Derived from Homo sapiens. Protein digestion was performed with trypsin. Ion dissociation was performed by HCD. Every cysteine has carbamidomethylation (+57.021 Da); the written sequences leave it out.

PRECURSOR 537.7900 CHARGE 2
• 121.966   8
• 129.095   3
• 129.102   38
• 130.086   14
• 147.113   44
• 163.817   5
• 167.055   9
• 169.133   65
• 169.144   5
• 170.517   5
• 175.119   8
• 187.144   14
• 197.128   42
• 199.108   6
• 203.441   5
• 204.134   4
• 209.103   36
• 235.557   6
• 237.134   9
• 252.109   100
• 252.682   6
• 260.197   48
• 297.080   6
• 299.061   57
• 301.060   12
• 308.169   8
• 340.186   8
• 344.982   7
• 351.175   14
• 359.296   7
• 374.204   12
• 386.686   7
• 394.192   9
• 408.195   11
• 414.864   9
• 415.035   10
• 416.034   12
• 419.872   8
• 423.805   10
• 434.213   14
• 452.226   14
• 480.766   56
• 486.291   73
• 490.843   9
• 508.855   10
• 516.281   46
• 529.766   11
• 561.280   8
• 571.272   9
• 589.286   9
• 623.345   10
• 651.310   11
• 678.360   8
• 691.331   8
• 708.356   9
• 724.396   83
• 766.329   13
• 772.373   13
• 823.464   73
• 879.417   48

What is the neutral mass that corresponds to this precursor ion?
Evaluating 2 × (m/z − 1.00728) gives 1073.565 Da.

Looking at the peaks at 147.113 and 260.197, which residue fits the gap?
The gap equals 113.084 and corresponds to leucine or isoleucine (L/I), which has a residue mass of 113.084.

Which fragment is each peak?
ion	m/z
y1	147.113
y2	260.197
y4	486.291
y5	623.345
y6	724.396
y7	823.464
y8 2+	480.766
b2	252.109
b3	351.175
b4	452.226
b5	589.286
b7 2+	408.195
y1-H2O	129.102
y1-NH3	130.086
b4-H2O	434.213
b5-H2O	571.272
internal HV	237.134
internal PEL	340.186

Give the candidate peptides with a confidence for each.
[+43.0058]-AHVTHPELK, 0.99

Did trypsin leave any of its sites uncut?
Zero.